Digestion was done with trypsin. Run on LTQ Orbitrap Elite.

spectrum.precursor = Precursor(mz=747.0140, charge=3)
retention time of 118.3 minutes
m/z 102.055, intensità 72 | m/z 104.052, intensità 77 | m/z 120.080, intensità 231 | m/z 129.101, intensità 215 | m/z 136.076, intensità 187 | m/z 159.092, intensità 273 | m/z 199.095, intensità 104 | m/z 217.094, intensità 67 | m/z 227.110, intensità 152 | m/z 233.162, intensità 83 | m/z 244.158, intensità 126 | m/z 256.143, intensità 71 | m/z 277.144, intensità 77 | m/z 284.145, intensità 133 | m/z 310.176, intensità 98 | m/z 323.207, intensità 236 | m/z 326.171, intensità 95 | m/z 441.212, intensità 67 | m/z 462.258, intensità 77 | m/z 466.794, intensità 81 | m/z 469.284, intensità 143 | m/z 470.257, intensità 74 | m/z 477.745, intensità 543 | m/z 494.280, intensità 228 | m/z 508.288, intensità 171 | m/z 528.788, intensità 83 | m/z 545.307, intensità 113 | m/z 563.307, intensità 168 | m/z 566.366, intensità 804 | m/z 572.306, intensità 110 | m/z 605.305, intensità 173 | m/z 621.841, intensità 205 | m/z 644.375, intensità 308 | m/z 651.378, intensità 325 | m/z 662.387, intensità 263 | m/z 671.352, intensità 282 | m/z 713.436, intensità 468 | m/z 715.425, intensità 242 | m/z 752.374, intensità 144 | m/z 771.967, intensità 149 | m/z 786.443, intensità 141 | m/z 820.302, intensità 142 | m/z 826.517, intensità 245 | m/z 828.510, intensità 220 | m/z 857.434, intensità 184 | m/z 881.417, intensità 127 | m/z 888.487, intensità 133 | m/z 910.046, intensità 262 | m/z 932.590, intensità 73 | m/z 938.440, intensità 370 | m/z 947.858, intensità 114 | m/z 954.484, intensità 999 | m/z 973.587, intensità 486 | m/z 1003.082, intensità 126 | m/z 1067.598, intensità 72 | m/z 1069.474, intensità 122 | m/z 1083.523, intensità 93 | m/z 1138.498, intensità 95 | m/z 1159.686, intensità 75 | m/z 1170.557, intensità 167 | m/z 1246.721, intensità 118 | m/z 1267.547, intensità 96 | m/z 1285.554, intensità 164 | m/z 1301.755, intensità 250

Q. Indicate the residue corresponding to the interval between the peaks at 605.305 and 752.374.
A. Here the gap is 147.069, a match for phenylalanine (F) with its residue mass of 147.068.

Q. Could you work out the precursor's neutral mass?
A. First m/z − 1.00728, then × 3: 2238.020 Da.

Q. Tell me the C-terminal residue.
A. Arginine (R).

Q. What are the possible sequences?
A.
- HPEQLFEGMSEPWYFVSR | 0.99

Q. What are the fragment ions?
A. 102.055 [E immonium], 104.052 [M immonium], 120.080 [F immonium], 136.076 [Y immonium], 159.092 [W immonium], 441.212 [b7²⁺], 477.745 [y7²⁺], 508.288 [y4], 605.305 [b5], 671.352 [y5], 752.374 [b6], 857.434 [y6], 881.417 [b7], 938.440 [b8], 954.484 [y7], 1069.474 [b9], 1083.523 [y8], 1138.498 [b10-H2O], 1170.557 [y9], 1267.547 [b11-H2O], 1285.554 [b11]